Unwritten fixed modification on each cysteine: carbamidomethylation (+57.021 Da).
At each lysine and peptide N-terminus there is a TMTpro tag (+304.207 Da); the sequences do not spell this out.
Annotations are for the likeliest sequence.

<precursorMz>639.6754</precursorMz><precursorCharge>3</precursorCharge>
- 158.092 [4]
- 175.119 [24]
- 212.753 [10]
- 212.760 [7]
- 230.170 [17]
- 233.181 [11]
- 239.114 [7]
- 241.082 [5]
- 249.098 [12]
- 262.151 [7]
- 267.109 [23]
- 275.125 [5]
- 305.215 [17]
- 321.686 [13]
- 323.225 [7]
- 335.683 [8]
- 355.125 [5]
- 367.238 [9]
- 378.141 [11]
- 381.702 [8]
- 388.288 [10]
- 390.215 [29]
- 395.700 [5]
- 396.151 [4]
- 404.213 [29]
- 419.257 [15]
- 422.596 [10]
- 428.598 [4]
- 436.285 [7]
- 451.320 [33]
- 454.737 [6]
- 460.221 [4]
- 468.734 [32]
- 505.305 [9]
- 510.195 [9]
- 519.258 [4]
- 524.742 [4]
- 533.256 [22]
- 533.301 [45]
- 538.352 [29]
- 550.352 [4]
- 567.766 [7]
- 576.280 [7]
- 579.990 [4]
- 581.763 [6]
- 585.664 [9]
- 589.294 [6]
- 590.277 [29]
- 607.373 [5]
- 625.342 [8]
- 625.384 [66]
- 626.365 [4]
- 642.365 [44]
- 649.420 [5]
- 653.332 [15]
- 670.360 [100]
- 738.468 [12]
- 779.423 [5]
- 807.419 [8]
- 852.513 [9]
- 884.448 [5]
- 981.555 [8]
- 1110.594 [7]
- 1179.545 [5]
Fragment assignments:
* 239.114 = internal-HE-CO
* 249.098 = internal-HE-H2O
* 267.109 = internal-HE
* 275.125 = internal-HH
* 305.215 = whole tag
* 335.683 = b(3)++
* 378.141 = internal-HEE-H2O
* 395.700 = b(4)-NH3++
* 396.151 = internal-HEE
* 404.213 = b(4)++
* 419.257 = b(1)
* 451.320 = y(1)
* 460.221 = b(5)-NH3++
* 468.734 = b(5)++
* 505.305 = a(2)
* 510.195 = internal-HEEN
* 524.742 = b(6)-NH3++
* 533.256 = b(6)++
* 533.301 = b(2)
* 538.352 = y(2)
* 581.763 = b(7)-NH3++
* 590.277 = b(7)++
* 607.373 = y(3)-H2O
* 625.384 = y(3)
* 642.365 = a(3)
* 653.332 = b(3)-NH3
* 670.360 = b(3)
* 738.468 = y(4)
* 779.423 = a(4)
* 807.419 = b(4)
* 852.513 = y(5)
* 981.555 = y(6)
* 1110.594 = y(7)
* 1179.545 = b(7)
Top candidate: NNHHEENISSK (firm)
Molecular formula: C68[13C]14H131N21[15N]4O27
Precursor error: +2.4 ppm
Intensity explained: 71%
Backbone bonds with an ion: 10 of 10
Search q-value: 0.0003
Source protein: Spectrin alpha chain, non-erythrocytic 1 (Sptan1, P16546)
Position in protein: 1940-1950
Protein's organism: Mus musculus
Order not shown by the fragments: none

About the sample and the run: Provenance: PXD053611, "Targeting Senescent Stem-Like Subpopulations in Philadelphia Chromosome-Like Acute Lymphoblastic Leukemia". Sample from Mus musculus. Experimental condition: run type: fraction series; material: leukemia cells from xenograft; health: CRLF2-rearranged Ph-like B-cell acute lymphoblastic leukemia; treatment: ruxolitinib in vivo; extract: TiO2 phosphopeptide enrichment; mixed channels: ruxolitinib 0, 3, 7, 28, 56 days in two xenograft models; fraction: 20. For digestion, trypsin was used. Mass spectrometer: Q Exactive HF. Fragmentation method: HCD.